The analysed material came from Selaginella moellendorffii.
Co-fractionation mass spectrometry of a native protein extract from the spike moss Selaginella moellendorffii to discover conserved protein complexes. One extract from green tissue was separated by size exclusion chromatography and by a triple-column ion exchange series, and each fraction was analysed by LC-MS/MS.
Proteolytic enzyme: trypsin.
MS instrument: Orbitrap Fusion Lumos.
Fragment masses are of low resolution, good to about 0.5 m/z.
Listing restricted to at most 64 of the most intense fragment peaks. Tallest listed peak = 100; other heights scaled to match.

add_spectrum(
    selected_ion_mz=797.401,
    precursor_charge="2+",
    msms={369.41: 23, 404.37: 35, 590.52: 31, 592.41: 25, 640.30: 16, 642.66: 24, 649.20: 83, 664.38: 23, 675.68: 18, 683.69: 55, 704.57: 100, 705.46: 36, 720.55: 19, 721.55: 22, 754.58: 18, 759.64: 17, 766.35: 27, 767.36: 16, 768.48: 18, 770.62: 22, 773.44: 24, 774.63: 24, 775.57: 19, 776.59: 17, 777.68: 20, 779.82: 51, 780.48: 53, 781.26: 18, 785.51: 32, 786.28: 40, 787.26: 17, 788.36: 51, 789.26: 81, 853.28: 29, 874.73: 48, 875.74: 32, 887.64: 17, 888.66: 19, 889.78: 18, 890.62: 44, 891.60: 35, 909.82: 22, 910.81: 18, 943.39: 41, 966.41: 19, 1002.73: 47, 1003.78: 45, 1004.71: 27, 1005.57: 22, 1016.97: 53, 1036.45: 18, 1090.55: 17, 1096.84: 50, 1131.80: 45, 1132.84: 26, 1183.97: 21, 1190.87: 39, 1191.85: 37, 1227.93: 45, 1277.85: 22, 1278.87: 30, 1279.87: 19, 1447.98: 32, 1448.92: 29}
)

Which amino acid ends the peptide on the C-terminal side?
K = lysine.

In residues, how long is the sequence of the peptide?
The peptide is 14 residues long.

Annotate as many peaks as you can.
404.37 (y4); 590.52 (y5 +W); 704.57 (y6 +N); 874.73 (y8 +AV); 1002.73 (y9 +Q); 1131.80 (y10 +E); 1278.87 (y11 +F); 640.30 (y11²⁺); 683.69 (y12²⁺ +S); 592.41 (b5); 720.55 (b6 +Q); 890.62 (b8 +AV); 1190.87 (b10 +NW); 1277.85 (b11 +S); 1447.98 (b13 +AV); 773.44 (b7-H2O); 788.36 (p-H2O²⁺); 705.46 (y6 iso1); 875.74 (y8 iso1); 1132.84 (y10 iso1); 1279.87 (y11 iso1); 1448.92 (b13 iso1)

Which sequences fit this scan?
DISFEQAVNWSAVK (0.99)